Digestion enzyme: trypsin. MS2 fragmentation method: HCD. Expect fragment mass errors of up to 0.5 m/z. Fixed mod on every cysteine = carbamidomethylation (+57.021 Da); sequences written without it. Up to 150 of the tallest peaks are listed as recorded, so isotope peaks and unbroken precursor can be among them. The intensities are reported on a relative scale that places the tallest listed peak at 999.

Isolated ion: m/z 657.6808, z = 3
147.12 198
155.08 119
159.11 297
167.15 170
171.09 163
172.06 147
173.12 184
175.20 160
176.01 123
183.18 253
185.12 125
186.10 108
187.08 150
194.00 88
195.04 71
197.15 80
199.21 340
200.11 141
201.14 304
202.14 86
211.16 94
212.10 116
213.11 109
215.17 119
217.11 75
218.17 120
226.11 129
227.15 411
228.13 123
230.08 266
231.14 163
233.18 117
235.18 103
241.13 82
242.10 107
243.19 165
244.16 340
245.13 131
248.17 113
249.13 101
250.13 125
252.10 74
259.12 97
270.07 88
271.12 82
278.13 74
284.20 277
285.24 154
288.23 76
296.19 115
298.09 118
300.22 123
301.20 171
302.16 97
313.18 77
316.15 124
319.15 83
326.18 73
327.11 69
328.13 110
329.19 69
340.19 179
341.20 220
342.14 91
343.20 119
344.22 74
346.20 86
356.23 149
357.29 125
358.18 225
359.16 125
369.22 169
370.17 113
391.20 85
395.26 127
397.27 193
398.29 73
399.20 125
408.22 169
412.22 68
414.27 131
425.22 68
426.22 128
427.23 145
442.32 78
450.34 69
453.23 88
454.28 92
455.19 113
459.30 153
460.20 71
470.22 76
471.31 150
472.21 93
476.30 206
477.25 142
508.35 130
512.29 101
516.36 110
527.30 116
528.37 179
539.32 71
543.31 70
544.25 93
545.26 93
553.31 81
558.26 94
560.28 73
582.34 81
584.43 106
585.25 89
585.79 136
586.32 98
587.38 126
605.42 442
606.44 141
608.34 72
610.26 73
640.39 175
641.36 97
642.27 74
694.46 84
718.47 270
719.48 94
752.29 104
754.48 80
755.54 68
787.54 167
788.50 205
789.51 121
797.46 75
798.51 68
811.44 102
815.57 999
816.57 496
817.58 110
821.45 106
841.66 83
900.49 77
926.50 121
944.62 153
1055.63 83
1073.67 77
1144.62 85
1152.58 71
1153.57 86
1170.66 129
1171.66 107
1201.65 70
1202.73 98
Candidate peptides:
1. LLEIDSVGAEEPLETSLR - secure, 99%
PTMs: none
Theoretical neutral mass: 1970.0208 Da
Share of listed intensity explained: 24%
Bond coverage: 13 of 17
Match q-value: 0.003
Labelled peaks: 175.20 (y1); 288.23 (y2); 476.30 (y4); 605.42 (y5); 718.47 (y6); 815.57 (y7); 944.62 (y8); 1073.67 (y9); 1144.62 (y10); 1201.65 (y11); 694.46 (y13(2+)); 227.15 (b2); 356.23 (b3); 584.43 (b5); 459.30 (y4-NH3); 587.38 (y5-H2O); 797.46 (y7-H2O); 926.50 (y8-H2O); 199.21 (a2); 606.44 (y5 M+1); 719.48 (y6 M+1); 816.57 (y7 M+1)